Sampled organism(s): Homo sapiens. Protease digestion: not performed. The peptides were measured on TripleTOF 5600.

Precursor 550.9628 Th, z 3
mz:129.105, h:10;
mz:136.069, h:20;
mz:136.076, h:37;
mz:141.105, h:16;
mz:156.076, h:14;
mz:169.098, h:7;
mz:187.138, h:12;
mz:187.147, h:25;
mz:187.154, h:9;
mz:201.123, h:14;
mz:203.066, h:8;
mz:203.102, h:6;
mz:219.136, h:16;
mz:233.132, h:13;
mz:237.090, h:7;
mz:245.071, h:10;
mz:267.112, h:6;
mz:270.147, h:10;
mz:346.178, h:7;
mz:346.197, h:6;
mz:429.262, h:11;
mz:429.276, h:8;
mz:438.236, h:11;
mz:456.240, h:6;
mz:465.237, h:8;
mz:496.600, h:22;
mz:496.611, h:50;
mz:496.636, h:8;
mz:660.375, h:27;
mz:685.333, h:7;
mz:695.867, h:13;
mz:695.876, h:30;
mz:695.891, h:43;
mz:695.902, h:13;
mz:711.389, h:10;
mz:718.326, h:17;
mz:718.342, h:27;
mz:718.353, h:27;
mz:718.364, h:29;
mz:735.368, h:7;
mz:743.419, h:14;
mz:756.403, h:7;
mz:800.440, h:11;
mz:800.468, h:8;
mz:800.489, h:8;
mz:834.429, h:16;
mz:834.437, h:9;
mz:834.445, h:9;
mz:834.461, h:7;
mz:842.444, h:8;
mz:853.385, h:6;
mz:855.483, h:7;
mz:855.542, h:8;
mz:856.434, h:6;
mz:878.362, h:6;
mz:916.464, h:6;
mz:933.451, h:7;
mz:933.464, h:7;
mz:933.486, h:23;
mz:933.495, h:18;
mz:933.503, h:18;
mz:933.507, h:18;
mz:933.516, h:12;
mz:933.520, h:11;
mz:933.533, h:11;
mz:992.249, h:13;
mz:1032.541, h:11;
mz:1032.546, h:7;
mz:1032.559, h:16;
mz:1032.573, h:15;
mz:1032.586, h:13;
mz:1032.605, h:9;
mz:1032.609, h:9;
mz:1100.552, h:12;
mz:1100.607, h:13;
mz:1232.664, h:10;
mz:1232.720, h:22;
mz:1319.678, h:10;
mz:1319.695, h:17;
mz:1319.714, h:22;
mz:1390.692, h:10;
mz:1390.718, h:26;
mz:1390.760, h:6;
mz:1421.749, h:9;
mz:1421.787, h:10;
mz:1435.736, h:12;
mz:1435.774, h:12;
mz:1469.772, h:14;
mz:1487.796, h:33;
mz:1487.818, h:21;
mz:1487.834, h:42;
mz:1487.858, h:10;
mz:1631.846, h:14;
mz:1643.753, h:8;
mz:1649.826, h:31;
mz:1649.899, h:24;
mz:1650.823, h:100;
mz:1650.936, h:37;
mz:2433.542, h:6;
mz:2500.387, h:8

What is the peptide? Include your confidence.
YPASSLVVVRSKTED
Match probability: 0.99

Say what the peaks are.
136.076: imm. Y | 1487.796: y14 | 695.876: y13^2 | 718.364: b7 | 718.342: y6-NH3 | 660.375: y12^2 | 1319.714: y12 | 933.503: y8 | 834.429: y7 | 1032.573: y9 | 1469.772: y14-H2O | 233.132: a2 | 1232.664: y11 | 735.368: y6 | 1390.760: y13 | 916.464: y8-NH3

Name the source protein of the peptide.
Transmembrane protein 59 (TMEM59, Q9BXS4), residues 291 to 305.